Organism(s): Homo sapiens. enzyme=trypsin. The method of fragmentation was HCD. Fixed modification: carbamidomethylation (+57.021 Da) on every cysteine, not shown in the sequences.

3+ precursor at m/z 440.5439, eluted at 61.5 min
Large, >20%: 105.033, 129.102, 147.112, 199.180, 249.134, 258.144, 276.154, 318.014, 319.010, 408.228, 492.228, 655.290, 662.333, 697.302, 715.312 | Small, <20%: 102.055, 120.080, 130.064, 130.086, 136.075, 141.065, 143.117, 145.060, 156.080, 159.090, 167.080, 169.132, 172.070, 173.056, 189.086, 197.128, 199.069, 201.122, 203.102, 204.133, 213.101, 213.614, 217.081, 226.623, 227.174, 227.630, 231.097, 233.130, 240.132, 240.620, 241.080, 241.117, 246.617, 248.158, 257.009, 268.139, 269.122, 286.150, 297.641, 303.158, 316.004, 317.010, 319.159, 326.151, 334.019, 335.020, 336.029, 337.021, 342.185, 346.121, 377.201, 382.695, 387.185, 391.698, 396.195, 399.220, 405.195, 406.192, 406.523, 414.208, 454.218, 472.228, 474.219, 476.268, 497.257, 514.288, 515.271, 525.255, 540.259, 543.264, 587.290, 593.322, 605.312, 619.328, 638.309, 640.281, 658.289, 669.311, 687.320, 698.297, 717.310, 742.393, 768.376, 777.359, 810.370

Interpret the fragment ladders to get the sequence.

Precursor m/z = 440.5439, charge = 3+, neutral mass = 1318.610 Da.

y series read C-terminus first; origin at water plus a proton (19.018):
y1 147.112: +128.094 = K
y2 276.154: +129.042 = E
y3 405.195: +129.041 = E
y4 492.228: +87.033 = S
y5 605.312: +113.084 = L/I
y6 662.333: +57.021 = G
y7 777.359: +115.026 = a gap consistent with D
Last y ion to whole peptide (MH+): 542.26 = an open gap

Series: b; read from: N-terminus; start: a proton (1.007):
b2 286.150: +285.143 = possibly E + R, or V + W (order not shown)
b3 472.228: +186.078 = W
b4 543.264: +71.036 = A
b5 658.289: +115.025 = a gap consistent with D
b6 715.312: +57.023 = G

Sequence with mass gaps: [285.143 Da]WA[115.025 Da]GLSEEK. L = Leu or Ile.

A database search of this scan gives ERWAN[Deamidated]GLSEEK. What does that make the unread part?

285.143 Da is ER, whose residues add up to 285.144.
115.025 Da is N[Deamidated], whose residues add up to 115.027.
The whole peptide comes to 1318.615 Da, against 1318.610 measured.

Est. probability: 0.99
Fragment assignments: 102.055 = a1; 129.102 = y1-H2O; 130.086 = y1-NH3; 145.060 = int(N[Deamidated]G-CO); 147.112 = y1; 159.090 = imm. W; 173.056 = int(N[Deamidated]G); 189.086 = int(SE-CO); 199.069 = int(SE-H2O); 201.122 = int(LS); 203.102 = y3²⁺; 217.081 = int(SE); 246.617 = y4²⁺; 258.144 = y2-H2O; 268.139 = b2-H2O; 269.122 = b2-NH3; 276.154 = y2; 286.150 = b2; 303.158 = y5²⁺; 346.121 = int(SEE); 387.185 = y3-H2O; 405.195 = y3; 406.192 = b7-NH3²⁺; 454.218 = b3-H2O; 472.228 = b3; 474.219 = y4-H2O; 492.228 = y4; 515.271 = a4; 525.255 = b4-H2O; 543.264 = b4; 605.312 = y5; 640.281 = b5-H2O; 658.289 = b5; 662.333 = y6; 687.320 = a6; 697.302 = b6-H2O; 715.312 = b6; 777.359 = y7